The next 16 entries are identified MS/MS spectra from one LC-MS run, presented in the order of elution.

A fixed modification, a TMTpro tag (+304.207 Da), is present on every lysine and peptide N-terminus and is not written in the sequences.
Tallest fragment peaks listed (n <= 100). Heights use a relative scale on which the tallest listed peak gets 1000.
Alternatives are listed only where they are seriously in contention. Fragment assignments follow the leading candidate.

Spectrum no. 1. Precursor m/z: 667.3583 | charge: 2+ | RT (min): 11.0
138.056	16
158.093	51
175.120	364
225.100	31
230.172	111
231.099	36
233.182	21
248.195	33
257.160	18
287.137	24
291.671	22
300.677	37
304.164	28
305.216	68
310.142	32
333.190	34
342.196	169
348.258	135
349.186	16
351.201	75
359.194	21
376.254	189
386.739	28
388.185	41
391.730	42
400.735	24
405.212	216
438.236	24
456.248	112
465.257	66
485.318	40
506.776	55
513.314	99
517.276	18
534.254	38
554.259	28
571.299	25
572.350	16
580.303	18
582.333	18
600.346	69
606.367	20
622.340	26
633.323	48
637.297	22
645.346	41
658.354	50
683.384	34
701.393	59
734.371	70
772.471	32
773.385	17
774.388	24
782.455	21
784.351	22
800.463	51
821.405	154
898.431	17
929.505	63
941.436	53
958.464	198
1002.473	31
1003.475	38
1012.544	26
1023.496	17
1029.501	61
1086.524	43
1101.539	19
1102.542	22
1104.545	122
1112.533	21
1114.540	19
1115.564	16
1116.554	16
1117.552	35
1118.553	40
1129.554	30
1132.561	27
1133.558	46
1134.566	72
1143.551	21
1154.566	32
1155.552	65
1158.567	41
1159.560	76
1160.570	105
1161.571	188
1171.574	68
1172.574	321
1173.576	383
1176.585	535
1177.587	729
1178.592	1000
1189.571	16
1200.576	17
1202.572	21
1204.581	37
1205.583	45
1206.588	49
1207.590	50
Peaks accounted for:
y1	175.120
y2	304.164
y3	405.212
y4	534.254
y5	633.323
y6	734.371
y7	821.405
y8	958.464
b1	376.254
b2	513.314
b3	600.346
b4	701.393
b4^2	351.201
b5	800.463
b5^2	400.735
b6	929.505
b6^2	465.257
b8^2	580.303
y1-17	158.093
y2-17	287.137
y3-17	388.185
y8-17	941.436
b3-18	582.333
b4-18	683.384
b4-18^2	342.196
b5-18	782.455
b5-18^2	391.730
b6-18^2	456.248
b7-18	1012.544
b7-18^2	506.776
b8-18^2	571.299
a1	348.258
a2	485.318
a3	572.350
a5	772.471
prec-18^2	658.354
tag ion	305.216
First choice: AHSTVETER
P(correct): 99%
Molecular formula: C49[13C]7H93N15[15N]2O20
Taxon: Mus musculus
Order taken from the database: none

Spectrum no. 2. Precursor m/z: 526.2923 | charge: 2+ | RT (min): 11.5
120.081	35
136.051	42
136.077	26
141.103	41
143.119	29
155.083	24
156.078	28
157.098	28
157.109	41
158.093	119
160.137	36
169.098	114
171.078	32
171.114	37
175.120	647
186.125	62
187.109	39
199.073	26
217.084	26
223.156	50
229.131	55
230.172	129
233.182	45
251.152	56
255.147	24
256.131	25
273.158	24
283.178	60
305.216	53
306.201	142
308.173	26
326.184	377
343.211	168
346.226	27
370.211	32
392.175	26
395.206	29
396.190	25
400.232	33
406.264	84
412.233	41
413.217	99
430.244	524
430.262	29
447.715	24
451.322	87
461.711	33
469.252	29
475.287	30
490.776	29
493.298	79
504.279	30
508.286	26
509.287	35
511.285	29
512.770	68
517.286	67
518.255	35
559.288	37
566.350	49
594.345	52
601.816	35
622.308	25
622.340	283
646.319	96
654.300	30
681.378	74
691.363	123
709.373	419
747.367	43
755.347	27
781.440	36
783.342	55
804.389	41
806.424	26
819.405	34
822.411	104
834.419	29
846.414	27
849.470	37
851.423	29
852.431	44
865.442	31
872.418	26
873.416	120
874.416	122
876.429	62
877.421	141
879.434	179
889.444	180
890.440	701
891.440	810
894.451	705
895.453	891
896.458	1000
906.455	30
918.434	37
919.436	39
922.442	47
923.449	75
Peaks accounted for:
y1	175.120
y3	343.211
y4	430.244
y5	559.288
y6	646.319
b1	406.264
b2	493.298
b3	622.340
b4	709.373
b5	806.424
y1-18	157.109
y1-17	158.093
y2-17	229.131
y3-17	326.184
y4-18	412.233
y4-17	413.217
b2-18	475.287
b4-18	691.363
a3	594.345
a4	681.378
prec-18^2	517.286
internal SPA	256.131
tag ion	305.216
First choice: TSESPAR
P(correct): 99%
Molecular formula: C37[13C]7H75N11[15N]2O16
Taxon: Mus musculus
Order taken from the database: none

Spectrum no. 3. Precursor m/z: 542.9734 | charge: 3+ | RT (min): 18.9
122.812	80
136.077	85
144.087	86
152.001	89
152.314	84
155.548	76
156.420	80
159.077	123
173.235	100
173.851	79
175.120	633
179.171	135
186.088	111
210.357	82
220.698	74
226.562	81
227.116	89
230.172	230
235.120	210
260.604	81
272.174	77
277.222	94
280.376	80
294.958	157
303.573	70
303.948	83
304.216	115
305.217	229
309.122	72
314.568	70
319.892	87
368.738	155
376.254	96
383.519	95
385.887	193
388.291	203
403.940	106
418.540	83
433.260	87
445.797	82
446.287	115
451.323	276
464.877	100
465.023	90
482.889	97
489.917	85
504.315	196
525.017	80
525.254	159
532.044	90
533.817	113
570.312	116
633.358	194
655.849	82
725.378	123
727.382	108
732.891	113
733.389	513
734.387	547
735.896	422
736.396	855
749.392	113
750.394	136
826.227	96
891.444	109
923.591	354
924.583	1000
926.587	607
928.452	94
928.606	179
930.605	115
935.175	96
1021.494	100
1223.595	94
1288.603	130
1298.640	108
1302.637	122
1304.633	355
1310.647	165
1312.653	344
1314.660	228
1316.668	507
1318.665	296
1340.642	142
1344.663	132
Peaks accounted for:
y1	175.120
y2^2	304.216
y3^2	368.738
y4^2	433.260
b1	376.254
b2	504.315
b3	633.358
b5	891.444
tag ion	305.217
First choice: AQEEEEKR
P(correct): 90%
Molecular formula: C56[13C]14H117N15[15N]4O24
Taxon: Mus musculus
Order taken from the database: none

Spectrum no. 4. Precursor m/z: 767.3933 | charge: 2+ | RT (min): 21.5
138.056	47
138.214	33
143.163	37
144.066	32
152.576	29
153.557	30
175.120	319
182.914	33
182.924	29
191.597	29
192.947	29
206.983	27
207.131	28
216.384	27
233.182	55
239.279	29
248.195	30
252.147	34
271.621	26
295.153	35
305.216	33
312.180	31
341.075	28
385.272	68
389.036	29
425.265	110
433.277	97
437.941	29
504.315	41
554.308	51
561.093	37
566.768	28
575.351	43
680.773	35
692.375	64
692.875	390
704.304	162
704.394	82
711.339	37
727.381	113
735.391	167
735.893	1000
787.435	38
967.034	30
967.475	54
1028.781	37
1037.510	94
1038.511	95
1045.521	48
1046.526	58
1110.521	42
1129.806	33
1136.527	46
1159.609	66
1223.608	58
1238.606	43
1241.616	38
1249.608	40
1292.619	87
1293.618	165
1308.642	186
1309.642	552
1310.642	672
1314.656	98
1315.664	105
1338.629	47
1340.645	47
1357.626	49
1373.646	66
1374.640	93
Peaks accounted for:
y1	175.120
y2	312.180
y3	425.265
y4	554.308
b1	433.277
b2	504.315
b3	575.351
b4	704.394
y2-17	295.153
y9-64	1037.510
b5-64	787.435
b7-64	1045.521
prec-64^2	735.391
tag ion	305.216
y9-64 13C	1038.511
b7-64 13C	1046.526
First choice: QAAEM(ox)EELHR
P(correct): 90%
Molecular formula: C57[13C]7H105N17[15N]2O22S
Order taken from the database: M5-E6

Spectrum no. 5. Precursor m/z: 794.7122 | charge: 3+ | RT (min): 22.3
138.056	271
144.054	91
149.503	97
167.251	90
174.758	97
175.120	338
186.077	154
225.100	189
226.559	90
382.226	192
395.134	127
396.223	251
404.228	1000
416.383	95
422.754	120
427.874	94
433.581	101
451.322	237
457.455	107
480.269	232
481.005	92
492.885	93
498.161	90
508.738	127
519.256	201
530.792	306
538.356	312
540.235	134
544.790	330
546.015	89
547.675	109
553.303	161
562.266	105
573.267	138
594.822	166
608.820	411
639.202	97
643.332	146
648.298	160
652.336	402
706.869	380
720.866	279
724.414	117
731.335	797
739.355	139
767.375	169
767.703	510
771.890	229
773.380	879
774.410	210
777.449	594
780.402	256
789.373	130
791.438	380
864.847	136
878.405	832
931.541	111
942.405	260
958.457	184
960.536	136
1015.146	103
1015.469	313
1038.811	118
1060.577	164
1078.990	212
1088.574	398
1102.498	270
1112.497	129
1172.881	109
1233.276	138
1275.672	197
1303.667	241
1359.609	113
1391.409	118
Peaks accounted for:
y1	175.120
y4	404.228
y5	519.256
y6	648.298
y8	942.405
y9^2	540.235
b5	791.438
b5^2	396.223
b7^2	480.269
b8	1088.574
b8^2	544.790
b9^2	608.820
b10	1303.667
b10^2	652.336
b11^2	720.866
y7-64	731.335
y8-64	878.405
y9-64	1015.469
y10-64	1102.498
y12-64	1359.609
b5-17	774.410
b10-18^2	643.332
a8	1060.577
a10	1275.672
prec-64^3	773.380
First choice: RGSGEPAEQSHFM(ox)EDGTAR
P(correct): 99%
Molecular formula: C91[13C]7H153N29[15N]2O36S
Taxon: Mus musculus
Order taken from the database: R1-E5, P6-A7, F12-M13, G16-A18

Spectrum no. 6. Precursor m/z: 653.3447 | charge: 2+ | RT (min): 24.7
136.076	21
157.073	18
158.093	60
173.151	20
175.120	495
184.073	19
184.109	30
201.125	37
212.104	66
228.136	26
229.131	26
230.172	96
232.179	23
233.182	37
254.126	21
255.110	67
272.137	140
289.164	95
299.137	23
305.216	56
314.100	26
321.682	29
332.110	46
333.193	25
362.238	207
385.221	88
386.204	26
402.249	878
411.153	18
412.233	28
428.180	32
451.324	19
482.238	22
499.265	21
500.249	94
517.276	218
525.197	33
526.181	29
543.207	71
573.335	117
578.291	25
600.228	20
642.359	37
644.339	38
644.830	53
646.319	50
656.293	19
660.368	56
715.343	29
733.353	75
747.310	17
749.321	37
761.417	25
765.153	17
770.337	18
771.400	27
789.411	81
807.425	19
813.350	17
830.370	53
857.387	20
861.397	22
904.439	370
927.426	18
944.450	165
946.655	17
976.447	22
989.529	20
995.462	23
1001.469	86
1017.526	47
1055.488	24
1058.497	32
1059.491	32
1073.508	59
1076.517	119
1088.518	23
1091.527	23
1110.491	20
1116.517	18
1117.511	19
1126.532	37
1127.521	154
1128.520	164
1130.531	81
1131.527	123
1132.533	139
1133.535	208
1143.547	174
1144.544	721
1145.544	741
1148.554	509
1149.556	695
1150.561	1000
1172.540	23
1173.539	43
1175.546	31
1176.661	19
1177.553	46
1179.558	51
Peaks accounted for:
y1	175.120
y2	289.164
y3	402.249
y4	517.276
y5	646.319
y6	733.353
y8	944.450
b1	362.238
b3	573.335
b4	660.368
b5	789.411
b6	904.439
b7	1017.526
y1-17	158.093
y2-17	272.137
y3-17	385.221
y4-18	499.265
y4-17	500.249
y6-18	715.343
y7-17	830.370
y8-17	927.426
b4-18	642.359
b5-18	771.400
a5	761.417
a7	989.529
prec-18^2	644.339
prec-17^2	644.830
internal PNS	299.137
internal SED-18	314.100
internal SED	332.110
internal PNSE	428.180
internal PNSED	543.207
internal PNSEDL	656.293
tag ion	305.216
First choice: GPNSEDLNR
P(correct): 99%
Molecular formula: C47[13C]7H89N15[15N]2O20
Taxon: Mus musculus
Order taken from the database: P2-N3

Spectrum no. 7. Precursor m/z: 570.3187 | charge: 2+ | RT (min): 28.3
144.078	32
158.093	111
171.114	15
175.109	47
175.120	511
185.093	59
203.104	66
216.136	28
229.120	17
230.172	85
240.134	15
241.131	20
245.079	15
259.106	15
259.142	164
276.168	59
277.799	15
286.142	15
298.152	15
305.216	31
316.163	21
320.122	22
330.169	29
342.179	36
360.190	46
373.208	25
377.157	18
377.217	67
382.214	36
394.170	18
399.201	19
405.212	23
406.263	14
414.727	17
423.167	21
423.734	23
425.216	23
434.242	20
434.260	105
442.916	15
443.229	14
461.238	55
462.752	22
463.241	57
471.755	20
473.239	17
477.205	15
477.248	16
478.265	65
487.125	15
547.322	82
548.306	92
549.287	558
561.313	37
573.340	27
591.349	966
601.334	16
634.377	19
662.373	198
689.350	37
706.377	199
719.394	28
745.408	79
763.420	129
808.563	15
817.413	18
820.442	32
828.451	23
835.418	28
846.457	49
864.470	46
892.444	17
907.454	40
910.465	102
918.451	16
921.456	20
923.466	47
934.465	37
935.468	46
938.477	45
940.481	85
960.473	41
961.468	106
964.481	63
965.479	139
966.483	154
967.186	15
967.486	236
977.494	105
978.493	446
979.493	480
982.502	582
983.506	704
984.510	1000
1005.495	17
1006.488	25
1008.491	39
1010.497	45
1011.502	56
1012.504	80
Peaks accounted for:
y1	175.120
y2	276.168
y3	377.217
y4	478.265
y5	591.349
y6	706.377
b1	434.260
b2	549.287
b3	662.373
b4	763.420
b5	864.470
y1-17	158.093
y2-17	259.142
y3-17	360.190
y4-17	461.238
y5-18	573.340
y6-17	689.350
b4-18	745.408
b5-18	846.457
a1	406.263
a3	634.377
prec-18^2	561.313
internal DIT	330.169
tag ion	305.216
First choice: EDITTTR
P(correct): 99%
Molecular formula: C41[13C]7H83N11[15N]2O18
Taxon: Mus musculus
Order taken from the database: none

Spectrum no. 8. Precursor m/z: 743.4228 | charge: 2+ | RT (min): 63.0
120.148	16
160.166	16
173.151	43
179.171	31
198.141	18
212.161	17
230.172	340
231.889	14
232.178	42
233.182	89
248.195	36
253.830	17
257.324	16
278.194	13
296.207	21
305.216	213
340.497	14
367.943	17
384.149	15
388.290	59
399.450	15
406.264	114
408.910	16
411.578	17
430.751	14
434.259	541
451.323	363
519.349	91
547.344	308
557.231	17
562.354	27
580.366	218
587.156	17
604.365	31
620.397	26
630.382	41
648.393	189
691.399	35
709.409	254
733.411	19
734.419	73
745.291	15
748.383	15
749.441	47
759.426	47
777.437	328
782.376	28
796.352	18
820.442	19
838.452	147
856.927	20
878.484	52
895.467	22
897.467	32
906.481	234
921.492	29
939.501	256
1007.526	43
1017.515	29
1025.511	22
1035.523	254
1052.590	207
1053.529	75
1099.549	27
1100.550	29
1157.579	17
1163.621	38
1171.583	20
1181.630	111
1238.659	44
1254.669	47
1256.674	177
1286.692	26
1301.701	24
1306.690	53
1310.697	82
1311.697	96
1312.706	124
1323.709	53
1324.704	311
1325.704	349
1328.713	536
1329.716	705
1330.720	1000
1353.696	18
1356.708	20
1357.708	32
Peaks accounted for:
y1	451.323
y2	580.366
y3	709.409
y4	838.452
y5	939.501
y6	1052.590
b1	434.259
b2	547.344
b3	648.393
b4	777.437
b5	906.481
b6	1035.523
y2-18	562.354
y3-18	691.399
y4-18	820.442
y5-18	921.492
b3-18	630.382
b4-18	759.426
b6-18	1017.515
a1	406.264
a2	519.349
a3	620.397
a4	749.441
a5	878.484
a6	1007.526
prec-18^2	734.419
tag ion	305.216
First choice: ELTEEEK
P(correct): 99%
Molecular formula: C52[13C]14H110N10[15N]4O23
Order taken from the database: none

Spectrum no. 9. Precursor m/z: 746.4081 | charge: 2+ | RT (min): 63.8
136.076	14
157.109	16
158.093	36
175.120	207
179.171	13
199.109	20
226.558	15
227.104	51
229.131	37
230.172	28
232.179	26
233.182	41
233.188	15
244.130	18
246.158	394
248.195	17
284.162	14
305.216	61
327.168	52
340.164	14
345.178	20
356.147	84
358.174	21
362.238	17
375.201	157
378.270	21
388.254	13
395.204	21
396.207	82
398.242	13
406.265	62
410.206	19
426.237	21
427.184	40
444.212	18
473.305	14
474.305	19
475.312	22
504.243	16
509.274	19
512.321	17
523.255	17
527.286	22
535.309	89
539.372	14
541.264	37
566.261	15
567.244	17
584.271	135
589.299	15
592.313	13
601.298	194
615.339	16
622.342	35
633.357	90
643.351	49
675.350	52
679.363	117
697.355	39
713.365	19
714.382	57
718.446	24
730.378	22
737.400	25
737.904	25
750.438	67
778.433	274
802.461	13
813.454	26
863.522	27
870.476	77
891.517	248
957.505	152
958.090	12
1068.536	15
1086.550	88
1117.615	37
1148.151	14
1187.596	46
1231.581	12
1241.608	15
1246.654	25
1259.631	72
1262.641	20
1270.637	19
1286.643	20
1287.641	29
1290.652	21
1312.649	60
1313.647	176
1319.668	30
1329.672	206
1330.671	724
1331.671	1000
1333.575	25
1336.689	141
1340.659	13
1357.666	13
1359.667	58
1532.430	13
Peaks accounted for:
y1	175.120
y2	246.158
y3	375.201
y4	504.243
y5	601.298
y6	714.382
y7	813.454
y8	870.476
y9	957.505
y10	1086.550
b1	406.265
b2	535.309
b3	622.342
b4	679.363
b5	778.433
b6	891.517
b8	1117.615
b9	1246.654
y1-18	157.109
y1-17	158.093
y2-17	229.131
y3-17	358.174
y5-17	584.271
y6-17	697.355
y10-18	1068.536
a1	378.270
a5	750.438
a6	863.522
prec-18^2	737.400
internal SGV	244.130
internal PEE	356.147
internal PEEA	427.184
tag ion	305.216
prec-18^2 13C	737.904
First choice: TESGVLPEEAR
P(correct): 99%
Molecular formula: C57[13C]7H107N15[15N]2O23
Taxon: Mus musculus
Order taken from the database: none

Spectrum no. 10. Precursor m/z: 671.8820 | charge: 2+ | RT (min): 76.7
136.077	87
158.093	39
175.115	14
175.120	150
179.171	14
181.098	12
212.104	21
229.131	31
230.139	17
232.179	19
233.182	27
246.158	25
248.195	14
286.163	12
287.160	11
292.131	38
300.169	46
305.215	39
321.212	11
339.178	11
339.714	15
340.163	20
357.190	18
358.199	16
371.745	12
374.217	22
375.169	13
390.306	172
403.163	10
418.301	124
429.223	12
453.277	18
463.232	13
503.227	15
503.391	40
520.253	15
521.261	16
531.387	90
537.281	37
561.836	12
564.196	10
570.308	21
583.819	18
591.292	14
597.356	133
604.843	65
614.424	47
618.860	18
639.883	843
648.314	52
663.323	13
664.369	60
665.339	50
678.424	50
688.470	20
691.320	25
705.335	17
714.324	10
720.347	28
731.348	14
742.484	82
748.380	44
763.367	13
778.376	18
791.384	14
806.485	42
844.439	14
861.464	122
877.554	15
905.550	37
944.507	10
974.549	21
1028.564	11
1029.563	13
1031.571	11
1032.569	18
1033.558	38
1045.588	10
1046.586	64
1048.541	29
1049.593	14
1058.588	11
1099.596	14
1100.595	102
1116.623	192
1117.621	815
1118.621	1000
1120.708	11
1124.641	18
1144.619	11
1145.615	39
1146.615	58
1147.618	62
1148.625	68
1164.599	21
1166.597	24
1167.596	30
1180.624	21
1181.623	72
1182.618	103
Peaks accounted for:
y1	175.120
y2	246.158
y3	374.217
y4	537.281
y5	665.339
y7^2	463.232
b1	418.301
b2	531.387
b3	678.424
b4	806.485
y1-17	158.093
y2-17	229.131
y3-17	357.190
y4-17	520.253
y5-17	648.314
y6-64	748.380
y7-64	861.464
b3-64	614.424
b4-64	742.484
b5-64	905.550
a1	390.306
a2	503.391
prec-64^2	639.883
imm Y	136.077
tag ion	305.215
First choice: ILM(ox)QYQAR
P(correct): 99%
Molecular formula: C53[13C]7H100N14[15N]2O16S
Taxon: Mus musculus
Order taken from the database: none

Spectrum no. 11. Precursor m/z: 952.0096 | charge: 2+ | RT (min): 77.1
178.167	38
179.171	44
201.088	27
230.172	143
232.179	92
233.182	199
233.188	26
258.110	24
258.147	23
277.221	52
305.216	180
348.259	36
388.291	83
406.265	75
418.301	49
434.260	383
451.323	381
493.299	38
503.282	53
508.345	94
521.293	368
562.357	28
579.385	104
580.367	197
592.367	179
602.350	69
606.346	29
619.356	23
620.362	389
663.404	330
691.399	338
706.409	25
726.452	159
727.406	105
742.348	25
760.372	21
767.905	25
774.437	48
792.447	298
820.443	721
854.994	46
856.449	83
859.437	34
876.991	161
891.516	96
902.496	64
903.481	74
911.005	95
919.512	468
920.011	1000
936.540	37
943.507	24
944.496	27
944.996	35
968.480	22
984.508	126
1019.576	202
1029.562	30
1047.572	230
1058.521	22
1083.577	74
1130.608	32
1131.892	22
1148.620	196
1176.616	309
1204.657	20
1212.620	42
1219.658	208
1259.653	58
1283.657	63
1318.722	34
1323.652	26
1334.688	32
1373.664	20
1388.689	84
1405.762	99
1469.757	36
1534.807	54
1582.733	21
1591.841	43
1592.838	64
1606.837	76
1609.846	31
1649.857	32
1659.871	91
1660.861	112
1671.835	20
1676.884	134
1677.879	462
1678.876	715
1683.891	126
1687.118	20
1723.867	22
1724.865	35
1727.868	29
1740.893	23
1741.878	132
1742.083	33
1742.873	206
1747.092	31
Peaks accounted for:
y1	451.323
y2	580.367
y3	727.406
y4	856.449
y5	984.508
y6	1083.577
y7	1212.620
y8	1283.657
y10	1469.757
b1	434.260
b2	521.293
b3	620.362
b4	691.399
b5	820.443
b6	919.512
b7	1047.572
b8	1176.616
b9	1323.652
y2-18	562.357
y8-64	1219.658
y9-64	1318.722
y10-64	1405.762
b2-18	503.282
b3-18	602.350
b7-18	1029.562
b9-64	1259.653
b10-64	1388.689
a1	406.265
a2	493.299
a3	592.367
a4	663.404
a5	792.447
a6	891.516
a7	1019.576
a8	1148.620
prec-64^2	920.011
internal SVA	258.147
tag ion	305.216
First choice: ESVAEVQEM(ox)EK
P(correct): 99%
Molecular formula: C68[13C]14H137N15[15N]4O29S
Taxon: Mus musculus
Order taken from the database: none

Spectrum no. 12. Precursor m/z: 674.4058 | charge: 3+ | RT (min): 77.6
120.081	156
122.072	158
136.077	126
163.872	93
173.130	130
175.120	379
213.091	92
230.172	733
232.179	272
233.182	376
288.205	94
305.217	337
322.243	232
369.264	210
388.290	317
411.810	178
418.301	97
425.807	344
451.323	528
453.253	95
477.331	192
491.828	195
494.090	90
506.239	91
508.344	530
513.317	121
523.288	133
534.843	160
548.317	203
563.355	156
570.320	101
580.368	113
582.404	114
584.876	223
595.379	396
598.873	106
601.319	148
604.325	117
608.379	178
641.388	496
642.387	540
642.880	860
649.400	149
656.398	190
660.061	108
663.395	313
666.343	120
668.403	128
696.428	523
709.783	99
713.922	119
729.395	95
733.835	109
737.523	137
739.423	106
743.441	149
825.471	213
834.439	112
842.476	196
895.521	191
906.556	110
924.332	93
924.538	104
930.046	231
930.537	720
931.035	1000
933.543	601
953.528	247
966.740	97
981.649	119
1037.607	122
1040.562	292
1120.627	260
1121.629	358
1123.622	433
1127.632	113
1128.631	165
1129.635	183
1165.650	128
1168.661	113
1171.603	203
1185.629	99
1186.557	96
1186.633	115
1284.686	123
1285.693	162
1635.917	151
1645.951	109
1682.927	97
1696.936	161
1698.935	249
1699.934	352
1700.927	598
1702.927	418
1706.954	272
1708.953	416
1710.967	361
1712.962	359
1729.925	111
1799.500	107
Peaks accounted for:
y1	451.323
y2	508.344
y3	595.379
y4	696.428
y5	825.471
y7	953.528
y8	1040.562
y9	1171.603
y10	1284.686
b1	737.523
b1^2	369.264
b2^2	425.807
b3	981.649
b4^2	534.843
b5^2	563.355
b6^2	598.873
b7^2	663.395
b8^2	713.922
prec-18^3	668.403
tag ion	305.217
y10 13C	1285.693
First choice: KLMSGAETSGK
P(correct): 99%
Molecular formula: C69[13C]21H156N16[15N]6O26S
Taxon: Mus musculus
Order taken from the database: none

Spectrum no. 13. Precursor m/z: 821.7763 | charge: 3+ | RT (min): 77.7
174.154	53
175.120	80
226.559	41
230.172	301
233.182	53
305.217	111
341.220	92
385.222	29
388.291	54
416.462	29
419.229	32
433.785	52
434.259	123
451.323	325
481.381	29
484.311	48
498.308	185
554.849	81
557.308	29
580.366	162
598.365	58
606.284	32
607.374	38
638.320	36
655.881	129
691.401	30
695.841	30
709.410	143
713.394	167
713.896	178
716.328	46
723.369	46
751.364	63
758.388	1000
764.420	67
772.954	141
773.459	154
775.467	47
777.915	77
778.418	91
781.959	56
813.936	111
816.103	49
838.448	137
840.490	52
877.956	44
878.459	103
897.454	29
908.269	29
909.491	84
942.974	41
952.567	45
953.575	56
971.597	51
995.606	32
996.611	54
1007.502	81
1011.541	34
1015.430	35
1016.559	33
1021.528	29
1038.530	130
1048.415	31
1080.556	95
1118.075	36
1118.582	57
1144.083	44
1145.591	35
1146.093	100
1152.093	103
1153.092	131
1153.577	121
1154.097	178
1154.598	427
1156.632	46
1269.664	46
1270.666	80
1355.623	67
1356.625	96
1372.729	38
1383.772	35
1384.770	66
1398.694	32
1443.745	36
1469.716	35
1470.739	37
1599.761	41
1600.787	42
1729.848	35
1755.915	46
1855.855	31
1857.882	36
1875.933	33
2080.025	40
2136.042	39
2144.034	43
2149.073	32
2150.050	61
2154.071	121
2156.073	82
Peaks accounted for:
y1	451.323
y2	580.366
y3	709.410
y4	838.448
y5	909.491
y6	1038.530
y9	1355.623
b1	434.259
b2^2	433.785
b3	995.606
b3^2	498.308
b4^2	554.849
b5^2	598.365
b6^2	655.881
b7^2	713.394
b8^2	777.915
b10^2	877.956
y3-18	691.401
prec-17^3	816.103
tag ion	305.217
b7^2 13C	713.896
b8^2 13C	778.418
y9 13C	1356.625
First choice: EKEISDDEAEEEK
P(correct): 99%
Molecular formula: C86[13C]21H174N18[15N]6O40
Taxon: Mus musculus
Order taken from the database: none

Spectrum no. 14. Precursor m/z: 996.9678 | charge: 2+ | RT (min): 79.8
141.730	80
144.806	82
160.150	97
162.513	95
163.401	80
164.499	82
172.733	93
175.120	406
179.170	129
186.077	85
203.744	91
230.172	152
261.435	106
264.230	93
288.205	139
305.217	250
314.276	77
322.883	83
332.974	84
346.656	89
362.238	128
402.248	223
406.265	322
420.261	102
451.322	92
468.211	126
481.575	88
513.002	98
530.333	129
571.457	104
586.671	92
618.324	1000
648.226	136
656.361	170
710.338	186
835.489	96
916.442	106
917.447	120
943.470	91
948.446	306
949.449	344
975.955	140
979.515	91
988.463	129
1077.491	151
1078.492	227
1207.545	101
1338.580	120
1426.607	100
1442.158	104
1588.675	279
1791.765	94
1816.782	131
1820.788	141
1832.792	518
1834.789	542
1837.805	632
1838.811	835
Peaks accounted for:
y1	175.120
y2	288.205
y3	402.248
y5	618.324
y9	948.446
y10	1077.491
b1	406.265
b3	656.361
b5	916.442
tag ion	305.217
b5 13C	917.447
y9 13C	949.449
First choice: TYSMEEGTGDSENLR
P(correct): 99%
Molecular formula: C75[13C]7H130N20[15N]2O33S
Taxon: Mus musculus
Order taken from the database: Y2-S3, M4-E5, G7-D10, S11-E12

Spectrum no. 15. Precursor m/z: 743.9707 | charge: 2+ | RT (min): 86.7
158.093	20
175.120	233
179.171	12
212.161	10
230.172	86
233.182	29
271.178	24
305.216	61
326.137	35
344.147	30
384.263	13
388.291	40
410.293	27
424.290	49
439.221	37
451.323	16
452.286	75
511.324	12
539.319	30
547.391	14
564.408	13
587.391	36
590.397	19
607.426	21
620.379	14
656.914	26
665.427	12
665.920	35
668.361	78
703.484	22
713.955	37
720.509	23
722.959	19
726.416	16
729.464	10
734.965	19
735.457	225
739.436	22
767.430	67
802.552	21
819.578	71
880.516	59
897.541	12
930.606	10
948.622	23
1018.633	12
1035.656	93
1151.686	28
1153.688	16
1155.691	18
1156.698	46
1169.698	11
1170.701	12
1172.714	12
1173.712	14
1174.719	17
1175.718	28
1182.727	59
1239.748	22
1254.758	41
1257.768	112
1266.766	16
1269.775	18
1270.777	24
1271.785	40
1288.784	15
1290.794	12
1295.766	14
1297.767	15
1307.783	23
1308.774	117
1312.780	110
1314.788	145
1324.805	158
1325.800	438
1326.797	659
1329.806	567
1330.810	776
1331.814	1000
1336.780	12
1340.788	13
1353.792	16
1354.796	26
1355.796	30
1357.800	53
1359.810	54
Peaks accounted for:
y1	175.120
y2	607.426
y3	720.509
y4	819.578
y4^2	410.293
y5	948.622
y6	1035.656
b1	452.286
b2	539.319
b3	668.361
b4	767.430
b5	880.516
b6^2	656.914
y1-17	158.093
y2-17	590.397
y3-17	703.484
y4-17	802.552
y5-18	930.606
y6-17	1018.633
a1	424.290
a2	511.324
a4	739.436
prec-18^2	734.965
prec-17^2	735.457
tag ion	305.216
First choice: FSEVLKR
P(correct): 99%
Molecular formula: C56[13C]14H117N13[15N]4O17
Taxon: Mus musculus
Order taken from the database: none

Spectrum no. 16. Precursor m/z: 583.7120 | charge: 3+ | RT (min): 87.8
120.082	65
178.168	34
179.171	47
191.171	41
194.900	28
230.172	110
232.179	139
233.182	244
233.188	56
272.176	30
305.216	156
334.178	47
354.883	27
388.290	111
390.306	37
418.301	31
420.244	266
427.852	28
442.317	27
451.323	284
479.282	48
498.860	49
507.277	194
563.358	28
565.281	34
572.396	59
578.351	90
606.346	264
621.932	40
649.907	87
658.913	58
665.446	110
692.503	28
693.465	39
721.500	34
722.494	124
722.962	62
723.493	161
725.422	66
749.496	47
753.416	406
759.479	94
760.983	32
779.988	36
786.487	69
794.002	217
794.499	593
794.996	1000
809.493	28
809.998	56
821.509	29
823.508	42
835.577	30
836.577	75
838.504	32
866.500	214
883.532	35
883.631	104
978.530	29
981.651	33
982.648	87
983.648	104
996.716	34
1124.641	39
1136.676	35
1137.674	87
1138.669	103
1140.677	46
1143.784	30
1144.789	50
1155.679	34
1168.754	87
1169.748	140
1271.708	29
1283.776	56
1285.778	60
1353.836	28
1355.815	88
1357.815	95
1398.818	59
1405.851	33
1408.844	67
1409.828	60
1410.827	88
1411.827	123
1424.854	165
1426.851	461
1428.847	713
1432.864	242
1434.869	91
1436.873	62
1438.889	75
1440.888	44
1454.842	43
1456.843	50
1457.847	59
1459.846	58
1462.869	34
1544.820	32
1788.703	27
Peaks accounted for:
y1	451.323
y2	883.631
y2^2	442.317
y3	996.716
y3^2	498.860
y4	1143.784
y4^2	572.396
y5^2	621.932
y6^2	665.446
b1	420.244
b2	507.277
b3	606.346
b4	753.416
b5	866.500
b6^2	649.907
a2	479.282
a3	578.351
a4	725.422
a5	838.504
internal SVF	334.178
internal FIK	693.465
imm F	120.082
tag ion	305.216
First choice: DSVFIKK
P(correct): 99%
Molecular formula: C63[13C]21H140N12[15N]6O20
Taxon: Mus musculus
Order taken from the database: none

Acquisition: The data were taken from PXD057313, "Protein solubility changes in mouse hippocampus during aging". The origin of the sample is Mus musculus. Hippocampal tissue fractions run on short gels, in-gel trypsin digestion, TMT18-plex labelling, pooled, basic pH RP fractionation, nano C18 90 min gradient LC-MS/MS on Orbitrap Exploris 480, data-dependent HCD. Sample conditions: run type: fraction series; material: hippocampus; fraction: 20. The digest was prepared with trypsin. These are HCD spectra acquired on Orbitrap Exploris 480.